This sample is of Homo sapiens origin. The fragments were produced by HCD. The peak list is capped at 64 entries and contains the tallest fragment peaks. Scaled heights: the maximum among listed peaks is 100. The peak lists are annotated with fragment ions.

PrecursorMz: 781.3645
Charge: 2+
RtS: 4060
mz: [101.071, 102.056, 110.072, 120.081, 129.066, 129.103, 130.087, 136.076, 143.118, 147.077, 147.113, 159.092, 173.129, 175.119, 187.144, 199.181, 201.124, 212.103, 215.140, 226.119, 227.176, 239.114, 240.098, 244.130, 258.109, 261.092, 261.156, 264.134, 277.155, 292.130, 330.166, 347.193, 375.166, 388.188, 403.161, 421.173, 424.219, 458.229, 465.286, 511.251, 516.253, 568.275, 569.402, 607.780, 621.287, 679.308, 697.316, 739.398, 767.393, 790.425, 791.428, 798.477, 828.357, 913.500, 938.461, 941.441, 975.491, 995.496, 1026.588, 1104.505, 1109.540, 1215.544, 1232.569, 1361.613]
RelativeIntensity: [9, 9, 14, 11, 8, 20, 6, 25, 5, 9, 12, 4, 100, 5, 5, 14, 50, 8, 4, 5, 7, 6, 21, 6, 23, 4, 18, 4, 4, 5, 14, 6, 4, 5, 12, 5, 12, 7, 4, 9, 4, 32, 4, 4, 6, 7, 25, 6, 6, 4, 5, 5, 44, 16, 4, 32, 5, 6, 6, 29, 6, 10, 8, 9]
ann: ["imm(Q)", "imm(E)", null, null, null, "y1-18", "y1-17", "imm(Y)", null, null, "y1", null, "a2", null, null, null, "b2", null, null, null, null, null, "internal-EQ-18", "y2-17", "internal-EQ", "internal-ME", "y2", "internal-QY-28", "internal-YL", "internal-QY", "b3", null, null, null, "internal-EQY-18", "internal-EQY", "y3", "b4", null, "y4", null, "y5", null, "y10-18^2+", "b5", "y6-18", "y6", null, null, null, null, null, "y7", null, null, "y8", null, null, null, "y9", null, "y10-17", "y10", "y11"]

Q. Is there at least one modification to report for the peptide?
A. None to report.

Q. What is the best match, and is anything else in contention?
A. SLEQYLMEGSYNK (secure, 99%)

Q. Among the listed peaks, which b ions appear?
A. b2, b3, b4 and b5.

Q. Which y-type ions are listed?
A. y1, y2, y3, y4, y5, y6, y7, y8, y9, y10 and y11.

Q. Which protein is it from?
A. 26S proteasome non-ATPase regulatory subunit 8 (PSMD8, P48556), residues 231 to 243.

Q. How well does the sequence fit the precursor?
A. Theoretical m/z 781.3638; mass error +0.9 ppm.